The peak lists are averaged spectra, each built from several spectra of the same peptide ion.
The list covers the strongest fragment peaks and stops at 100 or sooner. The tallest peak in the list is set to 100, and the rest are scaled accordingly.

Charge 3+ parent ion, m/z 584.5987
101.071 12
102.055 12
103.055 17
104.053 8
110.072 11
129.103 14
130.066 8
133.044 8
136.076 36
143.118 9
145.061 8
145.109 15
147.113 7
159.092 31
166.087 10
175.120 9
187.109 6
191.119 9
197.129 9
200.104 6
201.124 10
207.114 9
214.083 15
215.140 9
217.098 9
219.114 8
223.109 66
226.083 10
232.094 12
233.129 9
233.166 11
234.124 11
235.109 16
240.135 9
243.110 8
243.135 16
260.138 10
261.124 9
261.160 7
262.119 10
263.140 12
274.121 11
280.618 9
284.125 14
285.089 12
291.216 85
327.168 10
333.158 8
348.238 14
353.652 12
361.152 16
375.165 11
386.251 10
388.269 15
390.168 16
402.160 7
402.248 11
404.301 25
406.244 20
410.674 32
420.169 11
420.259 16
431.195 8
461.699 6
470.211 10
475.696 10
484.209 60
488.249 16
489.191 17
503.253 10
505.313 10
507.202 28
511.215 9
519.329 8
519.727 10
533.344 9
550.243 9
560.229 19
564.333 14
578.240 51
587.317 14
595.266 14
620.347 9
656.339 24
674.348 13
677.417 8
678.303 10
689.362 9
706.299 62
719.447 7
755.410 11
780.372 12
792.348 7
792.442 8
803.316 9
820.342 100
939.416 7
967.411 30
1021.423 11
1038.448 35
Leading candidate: [+144.1021]-DC[+57.0215]SAQNFAFSGSLFG
Conf.: confident
Also possible: none close
Modified residues: an iTRAQ 4-plex tag on the N-terminus and carbamidomethylation on C2
Elemental formula: C74[13C]3H110N19[15N]O25S
Theoretical neutral mass: 1750.7743 Da
Matched intensity: 35%
Peaks accounted for: 223.11: y2; 260.14: b1; 420.17: b2; 507.20: b3; 578.24: b4; 706.30: b5; 820.34: b6; 967.41: b7; 1038.45: b8; 402.16: b2-18; 489.19: b3-18; 560.23: b4-18; 803.32: b6-17; 1021.42: b8-17; 550.24: a4; 678.30: a5; 792.35: a6; 939.42: a7; 214.08: int(SGS-18); 232.09: int(SGS); 333.16: int(NFA); 101.07: immonium Q; 133.04: immonium C(cam); 145.11: tag ion

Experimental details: organism=Plasmodium falciparum. Spectra were acquired by HCD fragmentation.